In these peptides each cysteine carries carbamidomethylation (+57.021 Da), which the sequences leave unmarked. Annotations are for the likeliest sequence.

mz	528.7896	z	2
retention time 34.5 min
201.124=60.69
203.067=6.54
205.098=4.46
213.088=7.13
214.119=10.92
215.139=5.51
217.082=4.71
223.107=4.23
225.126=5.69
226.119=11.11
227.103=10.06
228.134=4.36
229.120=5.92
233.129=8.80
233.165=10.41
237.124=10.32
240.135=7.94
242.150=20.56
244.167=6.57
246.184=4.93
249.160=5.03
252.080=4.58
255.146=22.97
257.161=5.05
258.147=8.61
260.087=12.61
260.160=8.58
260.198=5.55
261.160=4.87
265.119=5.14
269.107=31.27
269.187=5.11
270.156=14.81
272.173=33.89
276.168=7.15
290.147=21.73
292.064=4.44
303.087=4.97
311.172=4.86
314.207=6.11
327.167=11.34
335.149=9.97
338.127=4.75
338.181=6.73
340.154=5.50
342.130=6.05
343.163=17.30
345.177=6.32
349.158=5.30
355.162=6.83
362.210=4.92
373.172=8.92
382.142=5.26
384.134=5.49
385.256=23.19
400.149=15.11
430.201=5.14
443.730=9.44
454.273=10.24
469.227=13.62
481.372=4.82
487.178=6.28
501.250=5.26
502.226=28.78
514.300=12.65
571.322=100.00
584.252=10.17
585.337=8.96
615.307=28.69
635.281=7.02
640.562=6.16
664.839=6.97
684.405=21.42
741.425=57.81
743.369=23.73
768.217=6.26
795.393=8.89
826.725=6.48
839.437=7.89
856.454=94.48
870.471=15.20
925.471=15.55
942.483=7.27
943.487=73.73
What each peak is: y2+ +DR = 290.15, y4+ +PD = 502.23, y5+ +L = 615.31, y6+ +Q = 743.37, y7+ +L = 856.45, b2+ +SL = 201.12, b3+ +L = 314.21
Call: SLLQLPDDR [0.98]
Elemental formula: C45H77N13O16
Theoretical neutral mass: 1055.5611 Da
Error: +3.3 ppm
Matched intensity: 23%
Cleavages seen: 5 of 8
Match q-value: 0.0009
Organism: Galleria mellonella
Precursor neutral mass: 1055.565 Da

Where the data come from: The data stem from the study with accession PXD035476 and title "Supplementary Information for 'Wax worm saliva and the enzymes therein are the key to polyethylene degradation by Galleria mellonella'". Sampled organism(s): Galleria mellonella. The study asks whether wax worm (Galleria mellonella larva) saliva and its enzymes oxidize and depolymerize polyethylene. Saliva proteins were profiled by shotgun proteomics, and fractions from size exclusion and ion exchange chromatography were analysed to narrow down candidate oxidases. Sample conditions: material: saliva; time: larva; medium: beeswax. Proteins were digested with trypsin. The instrument was Q Exactive HF.